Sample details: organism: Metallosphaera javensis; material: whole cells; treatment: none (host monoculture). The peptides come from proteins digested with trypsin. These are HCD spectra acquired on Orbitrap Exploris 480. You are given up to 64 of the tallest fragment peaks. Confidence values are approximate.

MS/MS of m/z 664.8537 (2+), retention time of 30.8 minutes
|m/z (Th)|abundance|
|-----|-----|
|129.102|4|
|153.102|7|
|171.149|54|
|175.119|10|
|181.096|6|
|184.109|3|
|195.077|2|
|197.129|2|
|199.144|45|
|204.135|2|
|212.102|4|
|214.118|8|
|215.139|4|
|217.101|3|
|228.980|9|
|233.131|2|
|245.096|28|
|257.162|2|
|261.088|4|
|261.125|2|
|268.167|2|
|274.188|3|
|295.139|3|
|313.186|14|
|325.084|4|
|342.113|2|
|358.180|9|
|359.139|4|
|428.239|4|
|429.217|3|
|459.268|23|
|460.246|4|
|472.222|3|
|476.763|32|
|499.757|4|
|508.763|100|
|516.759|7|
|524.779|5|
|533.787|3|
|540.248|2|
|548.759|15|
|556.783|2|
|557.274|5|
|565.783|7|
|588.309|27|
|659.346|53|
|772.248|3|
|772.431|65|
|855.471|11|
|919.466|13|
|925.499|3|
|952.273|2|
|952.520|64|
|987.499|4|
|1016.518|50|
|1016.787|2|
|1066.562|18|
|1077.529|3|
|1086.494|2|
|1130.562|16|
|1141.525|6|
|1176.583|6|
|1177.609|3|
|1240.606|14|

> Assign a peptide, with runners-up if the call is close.
VVNPM[Oxidation]LAEGQVR [very strong]

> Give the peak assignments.
508.763 -> y9 2+; 772.431 -> y7; 952.520 -> y9-CH4SO; 171.149 -> a2; 659.346 -> y6; 1016.518 -> y9; 199.144 -> b2; 476.763 -> y9-CH4SO 2+; 245.096 -> int. PM[Oxidation]; 588.309 -> y5; 459.268 -> y4; 1066.562 -> y10-CH4SO; 1130.562 -> y10; 313.186 -> b3; 919.466 -> y8; 855.471 -> y8-CH4SO; 175.119 -> y1; 358.180 -> int. PM[Oxidation]L; 214.118 -> int. VN; 565.783 -> y10 2+; 557.274 -> b5; 212.102 -> int. NP; 359.139 -> int. NPM[Oxidation]; 499.757 -> y9-H2O 2+; 533.787 -> y10-CH4SO 2+; 472.222 -> int. NPM[Oxidation]L; 429.217 -> int. PM[Oxidation]LA; 274.188 -> y2; 217.101 -> int. PM[Oxidation]-CO; 184.109 -> int. NP-CO; 261.125 -> int. M[Oxidation]L; 556.783 -> y10-H2O 2+; 233.131 -> int. M[Oxidation]L-CO; 540.248 -> b5-NH3; 257.162 -> y2-NH3

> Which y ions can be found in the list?
y1, y2, y4, y5, y6, y7, y8, y9 and y10.